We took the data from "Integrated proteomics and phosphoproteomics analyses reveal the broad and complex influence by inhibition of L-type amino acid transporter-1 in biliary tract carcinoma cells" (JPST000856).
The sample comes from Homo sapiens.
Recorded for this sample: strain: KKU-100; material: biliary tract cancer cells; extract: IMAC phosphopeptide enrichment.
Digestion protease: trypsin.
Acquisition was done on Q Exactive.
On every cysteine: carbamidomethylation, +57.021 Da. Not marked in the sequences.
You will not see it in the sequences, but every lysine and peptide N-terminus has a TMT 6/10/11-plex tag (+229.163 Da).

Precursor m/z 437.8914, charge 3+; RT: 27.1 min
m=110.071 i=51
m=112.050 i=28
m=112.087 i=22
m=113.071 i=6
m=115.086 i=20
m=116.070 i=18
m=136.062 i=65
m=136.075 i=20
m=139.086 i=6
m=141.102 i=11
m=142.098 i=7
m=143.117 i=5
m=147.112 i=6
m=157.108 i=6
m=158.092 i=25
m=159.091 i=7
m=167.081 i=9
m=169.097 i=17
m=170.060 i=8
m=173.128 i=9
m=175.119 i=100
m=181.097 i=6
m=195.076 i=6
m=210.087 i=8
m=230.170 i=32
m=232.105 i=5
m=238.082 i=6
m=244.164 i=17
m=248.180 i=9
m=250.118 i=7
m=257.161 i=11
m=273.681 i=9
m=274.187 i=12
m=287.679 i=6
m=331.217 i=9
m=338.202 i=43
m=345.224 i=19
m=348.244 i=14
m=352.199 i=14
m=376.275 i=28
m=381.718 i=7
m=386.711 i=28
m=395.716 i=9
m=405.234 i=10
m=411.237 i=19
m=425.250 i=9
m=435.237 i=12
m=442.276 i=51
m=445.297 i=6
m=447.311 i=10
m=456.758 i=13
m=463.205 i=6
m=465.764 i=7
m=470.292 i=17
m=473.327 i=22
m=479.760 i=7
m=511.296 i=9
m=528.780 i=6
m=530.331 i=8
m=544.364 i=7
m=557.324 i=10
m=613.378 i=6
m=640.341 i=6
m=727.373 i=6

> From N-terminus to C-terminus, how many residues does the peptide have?
9 amino acid residues.

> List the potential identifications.
TRSES(+79.97)PAVR [0.99]

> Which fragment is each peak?
175.119 -> y1, 274.187 -> y2, 345.224 -> y3, 442.276 -> y4, 331.217 -> b1, 244.164 -> b2^2+, 287.679 -> b3^2+, 352.199 -> b4^2+, 157.108 -> y1-H2O, 158.092 -> y1-NH3, 257.161 -> y2-NH3, 425.250 -> y4-NH3, 511.296 -> y5-H3PO4, 640.341 -> y6-H3PO4, 727.373 -> y7-H3PO4, 470.292 -> b2-NH3, 557.324 -> b3-NH3, 386.711 -> b5-H3PO4^2+, 435.237 -> b6-H3PO4^2+, 405.234 -> parent-H3PO4^3+, 112.087 -> imm. R-NH3, 230.170 -> tag ion

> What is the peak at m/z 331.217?
m/z 331.217 is assigned as b1, that is, the first residue (T), charge 1+.